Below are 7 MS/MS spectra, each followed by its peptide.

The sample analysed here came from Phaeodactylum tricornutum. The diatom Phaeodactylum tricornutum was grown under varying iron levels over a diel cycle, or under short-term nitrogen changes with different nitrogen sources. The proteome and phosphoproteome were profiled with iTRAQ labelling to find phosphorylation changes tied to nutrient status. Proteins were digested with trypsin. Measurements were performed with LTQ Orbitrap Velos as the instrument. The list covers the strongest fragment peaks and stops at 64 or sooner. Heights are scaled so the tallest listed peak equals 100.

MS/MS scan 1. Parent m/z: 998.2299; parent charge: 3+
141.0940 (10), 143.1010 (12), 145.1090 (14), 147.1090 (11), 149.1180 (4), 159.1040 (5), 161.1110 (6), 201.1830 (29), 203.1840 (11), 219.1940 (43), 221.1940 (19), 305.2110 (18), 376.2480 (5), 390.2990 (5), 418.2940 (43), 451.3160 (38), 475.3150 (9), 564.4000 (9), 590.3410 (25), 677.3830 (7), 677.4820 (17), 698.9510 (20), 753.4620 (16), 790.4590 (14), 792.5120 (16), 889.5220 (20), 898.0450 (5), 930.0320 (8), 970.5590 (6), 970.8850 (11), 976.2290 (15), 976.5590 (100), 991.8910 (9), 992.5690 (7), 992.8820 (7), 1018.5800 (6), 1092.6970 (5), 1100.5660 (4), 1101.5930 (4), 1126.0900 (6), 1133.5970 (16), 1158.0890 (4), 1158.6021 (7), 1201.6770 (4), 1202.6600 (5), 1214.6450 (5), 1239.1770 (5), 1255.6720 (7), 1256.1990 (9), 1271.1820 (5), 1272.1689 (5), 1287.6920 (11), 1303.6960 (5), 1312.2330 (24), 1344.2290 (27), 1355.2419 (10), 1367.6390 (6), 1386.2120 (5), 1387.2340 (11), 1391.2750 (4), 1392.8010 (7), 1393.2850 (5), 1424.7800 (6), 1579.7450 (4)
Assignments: 451.32 y1 +K[+304.2054], 564.40 y2 +L, 677.48 y3 +L, 792.51 y4 +D, 698.95 y7 2+ +TAK[+304.2054], 930.03 y11 2+, 1101.59 y14 2+ +VED, 1201.68 y16 2+ +SL, 1287.69 y18 2+ +GD, 418.29 b1 +[+304.2054]-I, 475.32 b2 +G, 590.34 b3 +D, 677.38 b4 +S, 790.46 b5 +L, 889.52 b6 +V, 1018.58 b7 +E, 1133.60 b8 +D, 1100.57 b15 2+, 1158.09 b16 2+ +D, 1214.65 b17 2+ +L, 1271.18 b18 2+ +L, 898.05 y11-CH4SO 2+, 390.30 a1, 976.56 precursor-CH4SO 3+, 991.89 precursor-H2O 3+, 305.21 cleaved tag
Call: [+304.2054]-IGDSLVEDSM[+15.9949]IDTAK[+304.2054]DLLK[+304.2054] picked at isotope +1 [secure]
Matched intensity: 52% | Order not fixed by the main ion series: S9-D12, T13-K15

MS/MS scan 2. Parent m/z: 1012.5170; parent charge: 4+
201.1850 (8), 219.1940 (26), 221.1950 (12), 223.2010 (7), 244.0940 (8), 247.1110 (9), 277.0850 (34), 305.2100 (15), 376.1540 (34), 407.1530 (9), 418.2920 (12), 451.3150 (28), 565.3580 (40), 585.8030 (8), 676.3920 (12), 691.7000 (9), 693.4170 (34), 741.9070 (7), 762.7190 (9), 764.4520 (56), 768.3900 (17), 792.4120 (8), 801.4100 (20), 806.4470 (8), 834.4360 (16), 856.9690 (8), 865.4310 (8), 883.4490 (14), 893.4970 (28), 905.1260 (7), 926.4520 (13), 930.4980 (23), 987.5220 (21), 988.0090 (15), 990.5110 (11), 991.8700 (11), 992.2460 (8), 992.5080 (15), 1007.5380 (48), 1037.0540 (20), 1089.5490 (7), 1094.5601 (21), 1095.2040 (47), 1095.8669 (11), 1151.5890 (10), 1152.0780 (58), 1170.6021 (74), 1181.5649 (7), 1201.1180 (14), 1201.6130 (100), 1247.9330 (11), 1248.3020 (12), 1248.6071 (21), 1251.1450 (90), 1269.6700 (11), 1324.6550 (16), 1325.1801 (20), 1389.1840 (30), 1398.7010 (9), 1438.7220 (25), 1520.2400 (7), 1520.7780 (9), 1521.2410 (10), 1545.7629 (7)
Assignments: 451.32 y1 +K[+304.2054], 565.36 y2 +N, 693.42 y3 +Q, 764.45 y4 +A, 893.50 y5 +E, 1007.54 y6 +N, 1170.60 y7 +Y, 585.80 y7 2+, 1269.67 y8 +V, 1398.70 y9 +E, 418.29 b1 +[+304.2054]-I, 806.45 b10 2+, 856.97 b11 2+ +T, 930.50 b12 2+ +F, 987.52 b13 2+ +N, 1037.05 b14 2+ +V, 1094.56 b15 2+ +D, 1152.08 b16 2+ +D, 1201.61 b17 2+ +V, 1251.15 b18 2+ +V, 1324.66 b19 2+ +M[+15.9949], 1389.18 b20 2+ +E, 1438.72 b21 2+ +V, 1520.24 b22 2+ +Y, 676.39 y3-NH3, 990.51 y6-NH3, 244.09 internal-NE, 247.11 internal-VM[+15.9949], 277.09 internal-M[+15.9949]E, 376.15 internal-VM[+15.9949]E, 407.15 internal-YNE, 305.21 cleaved tag
Call: [+304.2054]-INSTGTDGK[+304.2054]ETFNVDDVVM[+15.9949]EVYNEAQNK[+304.2054] picked at isotope +1 [secure]
Matched intensity: 69% | Order not fixed by the main ion series: N2-E10

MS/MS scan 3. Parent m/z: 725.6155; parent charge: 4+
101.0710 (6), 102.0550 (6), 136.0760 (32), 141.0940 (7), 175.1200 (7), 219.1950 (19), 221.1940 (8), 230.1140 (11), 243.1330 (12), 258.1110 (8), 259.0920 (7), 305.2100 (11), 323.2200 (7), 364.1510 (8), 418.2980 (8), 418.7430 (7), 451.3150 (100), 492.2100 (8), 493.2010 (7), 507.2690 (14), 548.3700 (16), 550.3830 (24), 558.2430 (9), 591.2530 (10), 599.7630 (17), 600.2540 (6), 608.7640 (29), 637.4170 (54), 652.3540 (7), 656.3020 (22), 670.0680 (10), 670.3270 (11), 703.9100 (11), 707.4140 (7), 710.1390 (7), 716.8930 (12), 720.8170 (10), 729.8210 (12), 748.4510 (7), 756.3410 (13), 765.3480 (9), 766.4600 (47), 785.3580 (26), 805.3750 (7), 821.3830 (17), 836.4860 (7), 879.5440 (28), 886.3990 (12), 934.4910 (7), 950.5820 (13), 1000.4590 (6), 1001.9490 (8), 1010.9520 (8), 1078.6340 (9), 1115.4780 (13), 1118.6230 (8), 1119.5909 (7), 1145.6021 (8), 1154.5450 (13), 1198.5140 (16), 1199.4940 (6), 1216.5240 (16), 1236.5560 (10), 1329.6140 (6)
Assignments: 451.32 y1 +K[+304.2054], 550.38 y2 +V, 637.42 y3 +S, 766.46 y4 +E, 879.54 y5 +L, 950.58 y6 +A, 1078.63 y7 +Q, 507.27 b2 +[+304.2054]-SD, 670.33 b3 +Y, 785.36 b4 +D, 886.40 b5 +T, 1000.46 b6 +N, 1115.48 b7 +D, 1216.52 b8 +T, 1329.61 b9 +I, 748.45 y4-H2O, 1198.51 b8-H2O, 1199.49 b8-NH3, 243.13 internal-IE, 364.15 internal-EAY, 492.21 internal-AYEQ, 101.07 imm. Q, 102.06 imm. E, 136.08 imm. Y, 305.21 cleaved tag
Call: [+304.2054]-SDYDTNDTIEAYEQALESVK[+304.2054] [secure]
Mass error: +3.3 ppm | Matched intensity: 55% | Order not fixed by the main ion series: S1-D2, E10-E13

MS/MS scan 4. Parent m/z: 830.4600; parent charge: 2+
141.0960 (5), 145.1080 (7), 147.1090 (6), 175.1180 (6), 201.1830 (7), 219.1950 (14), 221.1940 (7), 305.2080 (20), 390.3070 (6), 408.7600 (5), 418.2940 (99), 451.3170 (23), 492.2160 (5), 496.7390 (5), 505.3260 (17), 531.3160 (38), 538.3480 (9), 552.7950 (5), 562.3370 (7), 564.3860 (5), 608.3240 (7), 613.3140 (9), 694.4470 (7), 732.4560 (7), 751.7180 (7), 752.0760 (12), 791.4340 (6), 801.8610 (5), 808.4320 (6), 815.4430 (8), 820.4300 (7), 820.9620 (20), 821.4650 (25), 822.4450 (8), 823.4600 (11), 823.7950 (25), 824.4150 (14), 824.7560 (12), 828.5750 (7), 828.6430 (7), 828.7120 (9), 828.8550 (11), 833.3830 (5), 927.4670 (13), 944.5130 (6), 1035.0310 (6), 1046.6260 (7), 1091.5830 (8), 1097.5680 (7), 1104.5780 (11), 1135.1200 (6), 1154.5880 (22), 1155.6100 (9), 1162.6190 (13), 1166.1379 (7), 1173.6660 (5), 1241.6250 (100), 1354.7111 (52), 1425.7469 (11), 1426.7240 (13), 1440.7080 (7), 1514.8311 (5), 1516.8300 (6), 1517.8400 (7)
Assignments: 175.12 y1 +R, 613.31 y5, 927.47 y8 +SNL, 1097.57 y10 +GI, 1154.59 y11 +G, 1241.63 y12 +S, 418.29 b1 +[+304.2054]-I, 505.33 b2 +S, 732.46 b5 +GGI, 1046.63 b8 +SNL, 390.31 a1, 820.96 precursor-H2O 2+, 821.47 precursor-H2O 2+ isotope
Call: [+304.2054]-ISGGISNLSFGFR picked at isotope +1 [secure]
Matched intensity: 40% | Order not fixed by the main ion series: G4-I5, S6-L8, S9-F12

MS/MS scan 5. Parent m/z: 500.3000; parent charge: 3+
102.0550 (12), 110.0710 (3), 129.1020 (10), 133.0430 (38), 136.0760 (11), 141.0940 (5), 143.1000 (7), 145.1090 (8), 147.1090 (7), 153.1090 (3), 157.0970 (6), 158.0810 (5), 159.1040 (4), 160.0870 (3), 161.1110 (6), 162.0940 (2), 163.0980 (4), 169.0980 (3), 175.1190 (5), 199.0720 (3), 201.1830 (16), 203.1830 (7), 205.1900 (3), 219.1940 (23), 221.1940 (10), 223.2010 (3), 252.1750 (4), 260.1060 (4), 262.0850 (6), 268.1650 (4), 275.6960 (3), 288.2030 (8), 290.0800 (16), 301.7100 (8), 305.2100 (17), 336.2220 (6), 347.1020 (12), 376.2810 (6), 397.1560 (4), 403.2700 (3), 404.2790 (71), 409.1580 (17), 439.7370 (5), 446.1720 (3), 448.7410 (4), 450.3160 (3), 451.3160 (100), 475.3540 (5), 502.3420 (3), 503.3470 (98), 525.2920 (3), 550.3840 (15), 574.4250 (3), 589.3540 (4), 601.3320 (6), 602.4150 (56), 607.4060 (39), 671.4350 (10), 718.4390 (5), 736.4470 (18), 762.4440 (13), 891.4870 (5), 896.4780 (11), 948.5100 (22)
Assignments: 451.32 y1 +K[+304.2054], 550.38 y2 +V, 275.70 y2 2+, 607.41 y3 +G, 736.45 y4 +E, 896.48 y5 +C[+57.0215], 448.74 y5 2+, 404.28 b1 +[+304.2054]-V, 503.35 b2 +V, 602.42 b3 +V, 762.44 b4 +C[+57.0215], 891.49 b5 +E, 948.51 b6 +G, 718.44 y4-H2O, 439.74 y5-H2O 2+, 376.28 a1, 475.35 a2, 574.43 a3, 129.10 internal-GV-CO, 157.10 internal-GV, 260.11 internal-VC[+57.0215], 262.09 internal-C[+57.0215]E-CO, 290.08 internal-C[+57.0215]E, 347.10 internal-C[+57.0215]EG, 102.06 imm. E, 133.04 imm. C(cam), 305.21 cleaved tag
Call: [+304.2054]-VVVC[+57.0215]EGVK[+304.2054] picked at isotope +1 [secure]
Matched intensity: 73% | Order not fixed by the main ion series: none

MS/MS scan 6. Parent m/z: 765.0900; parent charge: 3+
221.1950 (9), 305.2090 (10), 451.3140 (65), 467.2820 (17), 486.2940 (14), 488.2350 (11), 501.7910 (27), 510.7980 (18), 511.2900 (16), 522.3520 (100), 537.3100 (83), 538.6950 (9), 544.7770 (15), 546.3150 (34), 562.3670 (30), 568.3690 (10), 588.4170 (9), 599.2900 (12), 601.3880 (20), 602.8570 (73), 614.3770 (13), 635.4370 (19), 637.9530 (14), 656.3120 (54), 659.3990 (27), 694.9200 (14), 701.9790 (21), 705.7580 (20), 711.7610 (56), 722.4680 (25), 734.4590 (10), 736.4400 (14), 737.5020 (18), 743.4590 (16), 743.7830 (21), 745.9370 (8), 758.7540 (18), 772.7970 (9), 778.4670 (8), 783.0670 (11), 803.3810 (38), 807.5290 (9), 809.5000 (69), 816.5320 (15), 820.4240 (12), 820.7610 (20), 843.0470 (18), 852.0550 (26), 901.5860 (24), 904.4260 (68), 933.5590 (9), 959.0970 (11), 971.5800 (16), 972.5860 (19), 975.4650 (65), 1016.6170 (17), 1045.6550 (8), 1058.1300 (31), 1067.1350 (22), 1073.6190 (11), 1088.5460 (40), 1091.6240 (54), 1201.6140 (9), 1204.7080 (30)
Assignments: 599.29 y5, 656.31 y6 +G, 803.38 y7 +F, 904.43 y8 +T, 975.47 y9 +A, 488.24 y9 2+, 1088.55 y10 +L, 544.78 y10 2+, 933.56 b6, 1091.62 b8 +SA, 1204.71 b9 +I, 1073.62 b8-H2O, 758.75 precursor-H2O 3+
Call: [+304.2054]-LTLTAESAILATFGGETHR picked at isotope +1 [probable]
Matched intensity: 26% | Order not fixed by the main ion series: L1-E6, S7-A8, G15-R19

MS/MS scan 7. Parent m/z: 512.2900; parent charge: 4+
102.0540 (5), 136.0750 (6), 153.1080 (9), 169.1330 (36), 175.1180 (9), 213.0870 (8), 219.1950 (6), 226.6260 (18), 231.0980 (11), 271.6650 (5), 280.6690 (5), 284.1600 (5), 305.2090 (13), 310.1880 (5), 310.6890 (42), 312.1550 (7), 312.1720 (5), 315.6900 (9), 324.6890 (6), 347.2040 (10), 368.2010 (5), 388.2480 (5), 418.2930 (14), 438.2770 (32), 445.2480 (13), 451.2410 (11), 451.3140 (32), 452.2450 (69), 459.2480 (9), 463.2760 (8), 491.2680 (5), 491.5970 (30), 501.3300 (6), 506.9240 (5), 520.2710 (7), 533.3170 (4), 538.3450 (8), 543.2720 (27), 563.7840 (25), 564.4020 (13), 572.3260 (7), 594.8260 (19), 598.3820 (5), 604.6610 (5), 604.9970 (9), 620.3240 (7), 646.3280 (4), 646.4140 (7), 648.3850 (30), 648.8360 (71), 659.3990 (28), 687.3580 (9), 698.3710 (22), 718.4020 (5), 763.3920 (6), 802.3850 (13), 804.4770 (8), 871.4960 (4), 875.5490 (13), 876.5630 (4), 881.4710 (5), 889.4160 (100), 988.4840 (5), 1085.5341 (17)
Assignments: 175.12 y1 +R, 520.27 y6 2+, 563.78 y7 2+ +S, 620.32 y8 2+ +L, 648.84 y9 2+ +G, 698.37 y10 2+ +V, 418.29 b1 +[+304.2054]-L, 648.39 b3 +TE, 804.48 b5 +VG, 501.33 b2-H2O, 102.05 imm. E, 305.21 cleaved tag
Call: [+304.2054]-LTEVGLSDK[+304.2054]DSDR picked at isotope +3 [secure]
Matched intensity: 23% | Order not fixed by the main ion series: T2-E3, D8-D12